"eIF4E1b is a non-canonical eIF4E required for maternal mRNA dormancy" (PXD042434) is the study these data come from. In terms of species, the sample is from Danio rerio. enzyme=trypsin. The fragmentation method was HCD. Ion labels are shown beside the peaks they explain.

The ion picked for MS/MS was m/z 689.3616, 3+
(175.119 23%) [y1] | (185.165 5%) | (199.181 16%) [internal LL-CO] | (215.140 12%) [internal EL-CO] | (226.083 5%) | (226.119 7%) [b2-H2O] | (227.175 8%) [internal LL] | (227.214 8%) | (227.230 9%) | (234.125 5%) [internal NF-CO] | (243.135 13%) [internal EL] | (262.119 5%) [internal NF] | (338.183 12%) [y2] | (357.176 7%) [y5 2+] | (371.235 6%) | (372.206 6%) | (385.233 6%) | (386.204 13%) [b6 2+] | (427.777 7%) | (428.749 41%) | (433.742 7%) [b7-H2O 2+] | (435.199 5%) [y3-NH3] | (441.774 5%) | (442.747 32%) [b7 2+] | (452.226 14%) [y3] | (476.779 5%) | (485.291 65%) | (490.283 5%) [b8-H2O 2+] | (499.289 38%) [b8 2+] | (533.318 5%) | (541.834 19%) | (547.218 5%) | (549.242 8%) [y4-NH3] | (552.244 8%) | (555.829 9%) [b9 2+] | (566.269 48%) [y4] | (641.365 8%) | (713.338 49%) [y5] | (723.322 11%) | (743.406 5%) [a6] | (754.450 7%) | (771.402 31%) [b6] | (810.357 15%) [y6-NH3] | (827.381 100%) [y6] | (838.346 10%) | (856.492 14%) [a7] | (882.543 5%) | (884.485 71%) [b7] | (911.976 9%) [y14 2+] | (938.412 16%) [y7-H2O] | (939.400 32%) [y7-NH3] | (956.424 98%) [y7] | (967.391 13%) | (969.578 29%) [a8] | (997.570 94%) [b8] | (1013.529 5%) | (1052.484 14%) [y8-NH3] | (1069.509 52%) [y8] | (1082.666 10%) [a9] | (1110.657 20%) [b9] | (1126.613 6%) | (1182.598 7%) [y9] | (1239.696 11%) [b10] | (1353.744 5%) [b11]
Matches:
1. DKLREELLLENFNNYR | 0.99
PTMs: none
Monoisotopic mass: 2065.0593 Da
Precursor mass error: +1.8 ppm
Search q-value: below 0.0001
Protein's organism: Danio rerio
Observed mass: 2065.063 Da
Stretches of unproven order: D1-K2, L3-E6